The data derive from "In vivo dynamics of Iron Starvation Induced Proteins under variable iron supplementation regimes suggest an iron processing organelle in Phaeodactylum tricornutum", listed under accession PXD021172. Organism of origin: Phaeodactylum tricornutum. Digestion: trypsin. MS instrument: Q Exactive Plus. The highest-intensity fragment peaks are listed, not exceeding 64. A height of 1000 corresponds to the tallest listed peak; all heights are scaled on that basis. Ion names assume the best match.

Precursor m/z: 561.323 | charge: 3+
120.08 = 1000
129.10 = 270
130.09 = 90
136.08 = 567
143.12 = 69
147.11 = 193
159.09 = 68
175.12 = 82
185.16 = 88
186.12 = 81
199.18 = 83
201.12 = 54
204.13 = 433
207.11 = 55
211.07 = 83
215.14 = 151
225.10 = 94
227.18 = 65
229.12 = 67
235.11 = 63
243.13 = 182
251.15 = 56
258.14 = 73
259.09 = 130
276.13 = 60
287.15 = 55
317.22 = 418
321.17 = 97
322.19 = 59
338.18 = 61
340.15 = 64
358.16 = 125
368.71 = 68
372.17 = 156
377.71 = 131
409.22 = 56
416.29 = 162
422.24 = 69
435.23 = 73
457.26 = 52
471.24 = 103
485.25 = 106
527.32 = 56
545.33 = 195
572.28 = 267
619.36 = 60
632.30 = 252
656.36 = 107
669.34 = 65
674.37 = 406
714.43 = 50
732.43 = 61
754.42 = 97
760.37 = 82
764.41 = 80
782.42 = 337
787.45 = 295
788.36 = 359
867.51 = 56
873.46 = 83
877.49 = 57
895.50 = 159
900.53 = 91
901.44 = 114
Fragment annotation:
- y1-H2O, 129.10
- y1-NH3, 130.09
- Y immonium, 136.08
- y1, 147.11
- y2-H2O, 186.12
- LL-CO internal, 199.18
- EV-CO internal, 201.12
- y2, 204.13
- a2, 207.11
- HS internal, 225.10
- LL internal, 227.18
- EV internal, 229.12
- b2, 235.11
- b4²⁺, 243.13
- LH internal, 251.15
- EE internal, 259.09
- y3, 317.22
- ALH internal, 322.19
- LHS internal, 338.18
- EEV-H2O internal, 340.15
- EEV internal, 358.16
- LEE internal, 372.17
- ALHS internal, 409.22
- y4, 416.29
- LHSP internal, 435.23
- a4, 457.26
- LEEV internal, 471.24
- b4, 485.25
- y5-H2O, 527.32
- y5, 545.33
- b5, 572.28
- y6-H2O, 656.36
- b6, 669.34
- y6, 674.37
- a7, 754.42
- b7-H2O, 764.41
- b7, 782.42
- y7, 787.45
- a8, 867.51
- b8-H2O, 877.49
- b8, 895.50
- y8, 900.53
Top candidate: YALHSPLLLEEVLGK
P(correct): 99%
Other possibilities: none
Elemental formula: C79H128N18O22
Calculated mass: 1680.9451 Da
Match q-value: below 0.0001
Source protein: Uncharacterized protein (PTTT1_LOCUS22019, A0A8J9T2V9)
Position in protein: 654-668